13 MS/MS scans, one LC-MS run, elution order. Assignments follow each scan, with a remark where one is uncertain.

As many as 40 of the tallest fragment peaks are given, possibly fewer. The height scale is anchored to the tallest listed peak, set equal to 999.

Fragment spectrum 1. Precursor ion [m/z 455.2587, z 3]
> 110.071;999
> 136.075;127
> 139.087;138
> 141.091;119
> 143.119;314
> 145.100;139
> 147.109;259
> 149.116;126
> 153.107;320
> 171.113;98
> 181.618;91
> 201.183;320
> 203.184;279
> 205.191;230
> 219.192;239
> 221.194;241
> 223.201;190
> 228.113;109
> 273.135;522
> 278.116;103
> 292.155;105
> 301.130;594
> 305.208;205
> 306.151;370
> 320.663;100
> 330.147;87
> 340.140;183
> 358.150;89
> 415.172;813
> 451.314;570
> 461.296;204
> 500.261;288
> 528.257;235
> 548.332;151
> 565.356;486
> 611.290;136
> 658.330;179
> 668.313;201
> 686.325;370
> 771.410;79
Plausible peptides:
1) HYGGLTGLNK[iTRAQ8plex] - 0.99
Monoisotopic mass: 1362.7563 Da | Matched intensity: 65% | Cleavages seen: 7 of 9 | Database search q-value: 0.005 | Residues whose order the peaks leave open: H1-Y2, T6-G7
Annotated peaks: immonium H = 110.07; immonium Y = 136.08; int(GL-CO) = 143.12; int(GL) = 171.11; a2+ = 273.14; b2+ = 301.13; b6-H2O++ = 306.15; b3-H2O+ = 340.14; b3+ = 358.15; b4+ = 415.17; y1+ = 451.31; a5+ = 500.26; b5+ = 528.26; y2-NH3+ = 548.33; y2+ = 565.36; b6-H2O+ = 611.29; a7+ = 658.33; b7-H2O+ = 668.31; b7+ = 686.33

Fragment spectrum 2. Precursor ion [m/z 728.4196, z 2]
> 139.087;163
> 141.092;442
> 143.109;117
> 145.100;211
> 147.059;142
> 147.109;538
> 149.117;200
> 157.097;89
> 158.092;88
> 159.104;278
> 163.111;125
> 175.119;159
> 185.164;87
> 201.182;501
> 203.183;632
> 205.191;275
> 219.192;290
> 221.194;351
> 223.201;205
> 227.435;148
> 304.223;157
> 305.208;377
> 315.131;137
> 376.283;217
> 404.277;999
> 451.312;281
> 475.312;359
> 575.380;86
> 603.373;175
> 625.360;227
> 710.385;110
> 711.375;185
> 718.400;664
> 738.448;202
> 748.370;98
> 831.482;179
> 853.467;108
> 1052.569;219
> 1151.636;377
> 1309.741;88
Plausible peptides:
1) [iTRAQ8plex]-VAQDLC[Propionamide]K[iTRAQ8plex] - 0.90
Monoisotopic mass: 1454.8377 Da | Matched intensity: 36% | Cleavages seen: 6 of 6 | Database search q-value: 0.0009 | Residues whose order the peaks leave open: none
Annotated peaks: a1+ = 376.28; b1+ = 404.28; y1+ = 451.31; b2+ = 475.31; a3+ = 575.38; b3+ = 603.37; y2+ = 625.36; b4+ = 718.40; y3+ = 738.45; b5+ = 831.48; y4+ = 853.47; y6+ = 1052.57

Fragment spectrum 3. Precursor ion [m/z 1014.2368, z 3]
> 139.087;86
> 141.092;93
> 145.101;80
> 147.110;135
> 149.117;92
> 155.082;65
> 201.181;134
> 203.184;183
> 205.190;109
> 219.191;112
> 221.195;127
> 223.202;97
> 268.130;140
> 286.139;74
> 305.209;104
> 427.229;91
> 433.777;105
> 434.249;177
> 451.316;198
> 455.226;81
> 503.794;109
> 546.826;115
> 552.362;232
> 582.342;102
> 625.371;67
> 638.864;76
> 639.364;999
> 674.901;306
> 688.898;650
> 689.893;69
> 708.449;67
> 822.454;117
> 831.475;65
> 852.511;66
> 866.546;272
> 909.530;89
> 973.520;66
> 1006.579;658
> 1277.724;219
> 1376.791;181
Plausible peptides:
1) [iTRAQ8plex]-EK[iTRAQ8plex]PEANVPSTVSSVPGGSGVTK[iTRAQ8plex] as its M+1 isotope - 0.99
Monoisotopic mass: 3038.7016 Da | Matched intensity: 73% | Cleavages seen: 13 of 21 | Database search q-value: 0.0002 | Residues whose order the peaks leave open: P3-E4, P8-T10, V11-V14, G17-S18, G19-V20
Annotated peaks: int(PG) = 155.08; int(PST-H2O) = 268.13; int(PST) = 286.14; cleaved tag = 305.21; b2++ = 433.78; b1+ = 434.25; y1+ = 451.32; int(PGGSGV) = 455.23; y8++ = 503.79; b4++ = 546.83; y2+ = 552.36; b5++ = 582.34; b6++ = 639.36; b7++ = 688.90; y12++ = 689.89; y4+ = 708.45; b10-H2O++ = 822.45; b10++ = 831.48; y6+ = 852.51; b2+ = 866.55; y7+ = 909.53; y8+ = 1006.58; b6+ = 1277.72; b7+ = 1376.79

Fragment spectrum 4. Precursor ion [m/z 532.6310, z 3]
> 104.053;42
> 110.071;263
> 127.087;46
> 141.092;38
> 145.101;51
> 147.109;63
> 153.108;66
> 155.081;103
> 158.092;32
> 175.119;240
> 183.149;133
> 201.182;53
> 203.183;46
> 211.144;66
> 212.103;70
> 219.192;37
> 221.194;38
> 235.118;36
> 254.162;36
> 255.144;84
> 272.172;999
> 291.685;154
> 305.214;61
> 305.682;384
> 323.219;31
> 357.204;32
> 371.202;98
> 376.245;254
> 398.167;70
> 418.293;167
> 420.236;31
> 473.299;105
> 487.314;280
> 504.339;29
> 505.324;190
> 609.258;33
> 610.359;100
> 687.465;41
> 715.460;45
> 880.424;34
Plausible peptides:
1) [iTRAQ8plex]-LSPLPGGPGAGDPR as its M+1 isotope - 0.80
Annotated peaks: int(PG-CO) = 127.09; int(PG) = 155.08; y1-NH3+ = 158.09; y1+ = 175.12; int(PL-CO) = 183.15; int(PL) = 211.14; int(PGG) = 212.10; y2-H2O+ = 254.16; y2-NH3+ = 255.14; y2+ = 272.17; int(PGAGD) = 398.17; b1+ = 418.29; b2-H2O+ = 487.31; b2+ = 505.32; a4+ = 687.47; b4+ = 715.46; y10+ = 880.42

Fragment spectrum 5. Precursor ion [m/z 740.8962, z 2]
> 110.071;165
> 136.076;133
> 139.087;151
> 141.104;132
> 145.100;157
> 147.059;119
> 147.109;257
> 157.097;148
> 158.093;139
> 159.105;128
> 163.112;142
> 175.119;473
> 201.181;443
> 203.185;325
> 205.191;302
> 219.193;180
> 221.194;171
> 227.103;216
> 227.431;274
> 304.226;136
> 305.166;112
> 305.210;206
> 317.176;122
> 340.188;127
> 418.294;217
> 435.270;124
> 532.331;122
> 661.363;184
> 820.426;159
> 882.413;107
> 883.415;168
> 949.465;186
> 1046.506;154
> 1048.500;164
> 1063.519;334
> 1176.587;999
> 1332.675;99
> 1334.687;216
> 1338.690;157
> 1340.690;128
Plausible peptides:
1) [iTRAQ8plex]-LNC[Propionamide]NPELFR - 0.60
Annotated peaks: y1-NH3+ = 158.09; y1+ = 175.12; y2-NH3+ = 305.17; cleaved tag = 305.21; int(PEL) = 340.19; b1+ = 418.29; y3+ = 435.27; b2+ = 532.33; y5+ = 661.36; b4+ = 820.43; y7+ = 949.47; b6+ = 1046.51; y8+ = 1063.52

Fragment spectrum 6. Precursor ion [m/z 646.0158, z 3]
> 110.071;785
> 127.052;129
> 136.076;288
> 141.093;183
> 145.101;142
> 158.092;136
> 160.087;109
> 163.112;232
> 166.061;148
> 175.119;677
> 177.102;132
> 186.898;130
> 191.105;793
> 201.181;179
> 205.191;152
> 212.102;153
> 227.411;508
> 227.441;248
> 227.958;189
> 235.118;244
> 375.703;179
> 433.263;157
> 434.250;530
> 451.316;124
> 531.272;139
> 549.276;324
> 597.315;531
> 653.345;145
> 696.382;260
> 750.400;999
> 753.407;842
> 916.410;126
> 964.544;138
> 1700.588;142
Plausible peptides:
1) [iTRAQ8plex]-EYVGFATLPNQVHR as its M+1 isotope - 0.99
Monoisotopic mass: 1934.0317 Da | Matched intensity: 56% | Cleavages seen: 8 of 13 | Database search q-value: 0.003 | Residues whose order the peaks leave open: F5-A6, T7-L8, N10-H13
Annotated peaks: immonium H = 110.07; immonium Y = 136.08; y1-NH3+ = 158.09; y1+ = 175.12; int(PN) = 212.10; y6++ = 375.70; b1+ = 434.25; b2+ = 597.32; y5+ = 653.35; b3+ = 696.38; y6+ = 750.40; b4+ = 753.41; y8+ = 964.54

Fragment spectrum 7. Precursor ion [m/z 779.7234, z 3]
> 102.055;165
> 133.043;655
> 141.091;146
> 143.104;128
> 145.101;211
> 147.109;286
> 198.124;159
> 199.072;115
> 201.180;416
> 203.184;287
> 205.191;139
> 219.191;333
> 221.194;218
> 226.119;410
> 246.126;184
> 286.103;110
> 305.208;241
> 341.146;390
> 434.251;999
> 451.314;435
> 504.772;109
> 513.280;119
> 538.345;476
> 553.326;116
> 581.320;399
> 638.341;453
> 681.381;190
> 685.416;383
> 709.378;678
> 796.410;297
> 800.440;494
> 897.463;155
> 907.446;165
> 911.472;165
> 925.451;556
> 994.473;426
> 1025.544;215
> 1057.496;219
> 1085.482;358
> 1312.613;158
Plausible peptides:
1) [iTRAQ8plex]-EFGASEC[Carbamidomethyl]INPQDFSK[iTRAQ8plex] - 0.99
Monoisotopic mass: 2336.1568 Da | Matched intensity: 72% | Cleavages seen: 12 of 14 | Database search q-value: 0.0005 | Residues whose order the peaks leave open: I8-N9, P10-Q11
Annotated peaks: immonium E = 102.06; immonium C(cam) = 133.04; int(PQ-CO) = 198.12; int(PQ) = 226.12; int(PQD) = 341.15; b1+ = 434.25; y1+ = 451.31; y6-NH3++ = 504.77; y6++ = 513.28; y2+ = 538.35; a2+ = 553.33; b2+ = 581.32; b3+ = 638.34; a4+ = 681.38; y3+ = 685.42; b4+ = 709.38; b5+ = 796.41; y4+ = 800.44; a6+ = 897.46; b6-H2O+ = 907.45; y5-NH3+ = 911.47; b6+ = 925.45; y6+ = 1025.54; b7+ = 1085.48; b9+ = 1312.61

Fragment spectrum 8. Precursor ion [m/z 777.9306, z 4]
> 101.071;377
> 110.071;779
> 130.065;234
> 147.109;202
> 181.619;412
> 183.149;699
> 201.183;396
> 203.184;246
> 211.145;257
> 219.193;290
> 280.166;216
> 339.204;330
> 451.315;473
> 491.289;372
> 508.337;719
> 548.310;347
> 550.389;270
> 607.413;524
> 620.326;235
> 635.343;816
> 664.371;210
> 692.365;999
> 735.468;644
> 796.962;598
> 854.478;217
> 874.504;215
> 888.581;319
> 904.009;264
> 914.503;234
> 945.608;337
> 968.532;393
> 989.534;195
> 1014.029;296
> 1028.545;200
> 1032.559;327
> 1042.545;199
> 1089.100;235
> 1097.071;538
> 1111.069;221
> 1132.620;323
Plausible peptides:
1) [iTRAQ8plex]-WSGPLSLQEVDERPQH[Carbamidomethyl]PLQVK[iTRAQ8plex] - 0.50
2) [iTRAQ8plex]-WSGPLSLQEVDE[Carbamidomethyl]RPQHPLQVK[iTRAQ8plex] - 0.20
Same sequence; the site is what is uncertain.
Annotated peaks, taking the likeliest candidate: immonium Q = 101.07; immonium H = 110.07; int(PL-CO) = 183.15; int(PL) = 211.15; int(PLQ) = 339.20; y1+ = 451.32; b1+ = 491.29; y2+ = 550.39; b3+ = 635.34; y10++ = 796.96; y11++ = 854.48; y5+ = 888.58; y12++ = 904.01; b6-H2O+ = 914.50; y13++ = 968.53; b15++ = 1014.03; y14++ = 1032.56; y15++ = 1089.10; b16++ = 1111.07; y16++ = 1132.62

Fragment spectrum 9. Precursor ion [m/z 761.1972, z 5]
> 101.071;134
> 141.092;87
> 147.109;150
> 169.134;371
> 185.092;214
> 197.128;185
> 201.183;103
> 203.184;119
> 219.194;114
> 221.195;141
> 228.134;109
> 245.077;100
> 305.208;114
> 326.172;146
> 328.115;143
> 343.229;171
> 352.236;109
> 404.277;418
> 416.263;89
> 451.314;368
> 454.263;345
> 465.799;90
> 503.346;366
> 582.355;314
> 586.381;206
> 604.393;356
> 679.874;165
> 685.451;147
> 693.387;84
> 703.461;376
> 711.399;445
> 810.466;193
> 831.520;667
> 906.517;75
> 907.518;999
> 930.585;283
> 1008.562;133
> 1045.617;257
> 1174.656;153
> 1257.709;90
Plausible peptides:
1) [iTRAQ8plex]-GHVLFRPTVSQQQTC[Carbamidomethyl]PTC[Carbamidomethyl]STTLLNGDFK[iTRAQ8plex] as its M+1 isotope - 0.40
2) [iTRAQ8plex]-ATEALQTFRPAASSSFRHC[Carbamidomethyl]QLDVGREMK[iTRAQ8plex] - 0.15
3) [iTRAQ8plex]-GHVLFRPTVSQQQTC[Carbamidomethyl]PTC[Carbamidomethyl]STTLLN[Deamidated]GDFK[iTRAQ8plex] - 0.10
Annotated peaks, taking the likeliest candidate: immonium Q = 101.07; y1+ = 451.31

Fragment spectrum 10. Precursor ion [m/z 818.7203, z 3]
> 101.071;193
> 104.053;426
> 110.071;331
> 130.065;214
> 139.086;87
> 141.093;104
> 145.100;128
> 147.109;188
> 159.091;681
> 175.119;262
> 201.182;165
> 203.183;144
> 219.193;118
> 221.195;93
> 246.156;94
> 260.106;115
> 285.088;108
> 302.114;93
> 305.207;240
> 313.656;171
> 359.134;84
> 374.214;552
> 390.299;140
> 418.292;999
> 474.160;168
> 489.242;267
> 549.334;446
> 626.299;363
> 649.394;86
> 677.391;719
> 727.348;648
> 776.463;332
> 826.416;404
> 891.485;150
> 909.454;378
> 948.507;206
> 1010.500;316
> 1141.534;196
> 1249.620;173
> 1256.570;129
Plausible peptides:
1) [iTRAQ8plex]-IMQVN[Deamidated]GWDM[Oxidation]TMVTHDQAR - 0.65
2) [iTRAQ8plex]-IMQVN[Deamidated]GWDMTM[Oxidation]VTHDQAR - 0.30
Same sequence; the site is what is uncertain.
Annotated peaks, taking the likeliest candidate: immonium Q = 101.07; immonium M = 104.05; immonium H = 110.07; immonium W = 159.09; y1+ = 175.12; y2+ = 246.16; int(MQ) = 260.11; int(WD) = 302.11; y5++ = 313.66; int(N[Deamidated]GW) = 359.13; y3+ = 374.21; a1+ = 390.30; b1+ = 418.29; int(N[Deamidated]GWD) = 474.16; y4+ = 489.24; b2+ = 549.33; y5+ = 626.30; a3+ = 649.39; b3+ = 677.39; y6+ = 727.35; b4+ = 776.46; y7+ = 826.42; b5+ = 891.49; b6+ = 948.51; y10-CH4SO+ = 1141.53; b8+ = 1249.62; y11-CH4SO+ = 1256.57

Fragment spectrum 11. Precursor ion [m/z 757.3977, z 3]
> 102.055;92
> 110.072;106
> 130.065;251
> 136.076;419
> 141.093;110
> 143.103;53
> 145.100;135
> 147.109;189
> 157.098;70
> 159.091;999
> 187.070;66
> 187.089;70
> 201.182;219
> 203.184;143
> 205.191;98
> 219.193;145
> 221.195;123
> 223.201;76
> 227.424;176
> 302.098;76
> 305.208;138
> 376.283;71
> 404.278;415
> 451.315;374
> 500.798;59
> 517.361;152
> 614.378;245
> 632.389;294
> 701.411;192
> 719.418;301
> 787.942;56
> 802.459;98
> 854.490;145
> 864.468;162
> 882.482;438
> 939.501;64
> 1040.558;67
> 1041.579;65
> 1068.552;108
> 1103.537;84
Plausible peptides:
1) [iTRAQ8plex]-VLN[Deamidated]SYWVGEDSTYK[iTRAQ8plex] - 0.99
Monoisotopic mass: 2269.1728 Da | Matched intensity: 70% | Cleavages seen: 10 of 13 | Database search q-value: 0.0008 | Residues whose order the peaks leave open: G8-D10, S11-T12
Annotated peaks: immonium E = 102.06; immonium Y = 136.08; int(VG) = 157.10; immonium W = 159.09; int(GE) = 187.07; int(GED) = 302.10; cleaved tag = 305.21; a1+ = 376.28; b1+ = 404.28; y1+ = 451.32; b2+ = 517.36; y2+ = 614.38; b3+ = 632.39; b4-H2O+ = 701.41; b4+ = 719.42; y4+ = 802.46; a5+ = 854.49; b5-H2O+ = 864.47; b5+ = 882.48; a6+ = 1040.56; b6+ = 1068.55; y7+ = 1103.54

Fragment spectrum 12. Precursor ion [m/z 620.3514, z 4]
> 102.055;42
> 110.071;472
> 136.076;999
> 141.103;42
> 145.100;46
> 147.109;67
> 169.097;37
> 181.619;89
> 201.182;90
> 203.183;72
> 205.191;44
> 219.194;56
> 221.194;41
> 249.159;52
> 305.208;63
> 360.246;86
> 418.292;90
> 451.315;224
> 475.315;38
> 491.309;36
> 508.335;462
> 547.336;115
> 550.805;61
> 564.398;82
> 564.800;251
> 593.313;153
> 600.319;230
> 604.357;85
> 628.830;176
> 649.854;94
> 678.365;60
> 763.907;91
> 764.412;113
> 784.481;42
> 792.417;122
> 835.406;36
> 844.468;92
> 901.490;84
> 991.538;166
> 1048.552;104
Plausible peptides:
1) [iTRAQ8plex]-LEPAEFHAVLD[Carbamidomethyl]PAYIK[iTRAQ8plex] - 0.30
2) [iTRAQ8plex]-LEPAEFH[Carbamidomethyl]AVLDPAYIK[iTRAQ8plex] - 0.20
3) [iTRAQ8plex]-LEPAE[Carbamidomethyl]FHAVLDPAYIK[iTRAQ8plex] - 0.05
4) [iTRAQ8plex]-LE[Carbamidomethyl]PAEFHAVLDPAYIK[iTRAQ8plex] - 0.05
Same sequence; the site is what is uncertain.
Annotated peaks, taking the likeliest candidate: immonium E = 102.06; immonium H = 110.07; immonium Y = 136.08; int(PA-CO) = 141.10; int(PA) = 169.10; b1+ = 418.29; y1+ = 451.32; b2+ = 547.34; y2+ = 564.40; b7++ = 564.80; b8++ = 600.32; b9++ = 649.85; b11++ = 792.42; b5+ = 844.47; b6+ = 991.54

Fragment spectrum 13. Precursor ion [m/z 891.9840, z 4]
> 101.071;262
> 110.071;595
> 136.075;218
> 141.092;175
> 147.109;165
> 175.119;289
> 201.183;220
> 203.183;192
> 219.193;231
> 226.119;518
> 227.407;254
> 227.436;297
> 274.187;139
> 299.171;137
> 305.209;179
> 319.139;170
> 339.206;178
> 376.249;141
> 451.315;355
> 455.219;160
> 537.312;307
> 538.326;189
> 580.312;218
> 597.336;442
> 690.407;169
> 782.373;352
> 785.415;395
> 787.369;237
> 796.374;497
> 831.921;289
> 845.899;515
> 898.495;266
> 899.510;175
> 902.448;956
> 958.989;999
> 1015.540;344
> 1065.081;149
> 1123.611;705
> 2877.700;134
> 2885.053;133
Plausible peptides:
1) [iTRAQ8plex]-C[Carbamidomethyl]TASNAAGTTQSHVLLLVQALPQISTPPEVR as its M+1 isotope - 0.90
Monoisotopic mass: 3562.9084 Da | Matched intensity: 62% | Cleavages seen: 12 of 30 | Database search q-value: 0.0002 | Residues whose order the peaks leave open: C1-H13, Q19-L21, P22-Q23, S25-T26, P27-E29
Annotated peaks: immonium Q = 101.07; immonium H = 110.07; y1+ = 175.12; int(PQ) = 226.12; y2+ = 274.19; y5++ = 299.17; y5-NH3+ = 580.31; y5+ = 597.34; y7+ = 785.42; b13-H2O++ = 787.37; b13++ = 796.37; b14++ = 845.90; y8+ = 898.50; b15++ = 902.45; b16++ = 958.99; b17++ = 1015.54; b18++ = 1065.08; y10+ = 1123.61

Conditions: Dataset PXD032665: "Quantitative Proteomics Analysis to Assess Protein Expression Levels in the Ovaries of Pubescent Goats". Sample from Capra hircus. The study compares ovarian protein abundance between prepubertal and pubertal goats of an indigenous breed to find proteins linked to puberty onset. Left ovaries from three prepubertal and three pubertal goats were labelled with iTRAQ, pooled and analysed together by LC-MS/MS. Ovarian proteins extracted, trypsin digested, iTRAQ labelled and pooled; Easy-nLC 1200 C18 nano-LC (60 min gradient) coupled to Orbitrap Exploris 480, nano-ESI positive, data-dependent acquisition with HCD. Sample details: strain: Anhui white goat; material: ovary; itraq mix: prepubertal and pubertal ovaries. Enzyme: trypsin.